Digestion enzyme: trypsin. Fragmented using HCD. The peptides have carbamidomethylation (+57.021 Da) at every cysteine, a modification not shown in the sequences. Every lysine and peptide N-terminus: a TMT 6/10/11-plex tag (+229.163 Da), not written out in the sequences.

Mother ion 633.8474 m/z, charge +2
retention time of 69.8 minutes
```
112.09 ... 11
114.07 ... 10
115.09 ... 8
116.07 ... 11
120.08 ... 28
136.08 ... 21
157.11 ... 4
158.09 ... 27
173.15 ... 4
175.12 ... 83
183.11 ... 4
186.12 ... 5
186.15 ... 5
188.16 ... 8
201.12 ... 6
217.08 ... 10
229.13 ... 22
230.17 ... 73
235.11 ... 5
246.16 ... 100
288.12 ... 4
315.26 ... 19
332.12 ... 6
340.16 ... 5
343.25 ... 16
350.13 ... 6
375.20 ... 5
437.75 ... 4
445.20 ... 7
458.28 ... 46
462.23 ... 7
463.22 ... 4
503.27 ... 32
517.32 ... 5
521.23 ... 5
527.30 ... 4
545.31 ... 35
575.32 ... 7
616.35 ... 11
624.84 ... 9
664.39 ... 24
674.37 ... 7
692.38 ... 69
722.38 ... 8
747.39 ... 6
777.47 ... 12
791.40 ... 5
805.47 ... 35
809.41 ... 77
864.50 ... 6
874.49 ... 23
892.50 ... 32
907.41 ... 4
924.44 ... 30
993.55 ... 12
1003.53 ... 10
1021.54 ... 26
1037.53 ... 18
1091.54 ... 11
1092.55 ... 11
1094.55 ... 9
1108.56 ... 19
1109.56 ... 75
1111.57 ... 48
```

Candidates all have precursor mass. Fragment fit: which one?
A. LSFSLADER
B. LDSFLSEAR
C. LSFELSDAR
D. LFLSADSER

Candidate B: LDSFLSEAR. Matches (b and y ions) = 5 for A, 15 for B, 5 for C and 3 for D.

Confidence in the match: 0.99
Interpreted peaks: 246.16 = y2, 175.12 = y1, 809.41 = y7, 230.17 = intact tag, 692.38 = b4, 458.28 = b2, 545.31 = b3, 805.47 = b5, 892.50 = b6, 924.44 = y8, 120.08 = immonium F, 158.09 = y1-NH3, 1021.54 = b7, 664.39 = a4, 874.49 = b6-H2O, 229.13 = y2-NH3, 315.26 = a1, 343.25 = b1, 993.55 = a7, 777.47 = a5, 112.09 = immonium R-NH3, 1003.53 = b7-H2O, 217.08 = internal SE, 624.84 = prec-H2O(2+), 722.38 = y6, 575.32 = y5, 462.23 = y4, 674.37 = b4-H2O, 445.20 = y4-NH3, 350.13 = internal DSF, 864.50 = a6, 332.12 = internal DSF-H2O, 201.12 = internal LS, 791.40 = y7-H2O, 235.11 = internal SF, 517.32 = a3, 375.20 = y3, 907.41 = y8-NH3, 288.12 = internal SEA, 527.30 = b3-H2O, 463.22 = internal DSFL, 183.11 = internal LS-H2O, 157.11 = y1-H2O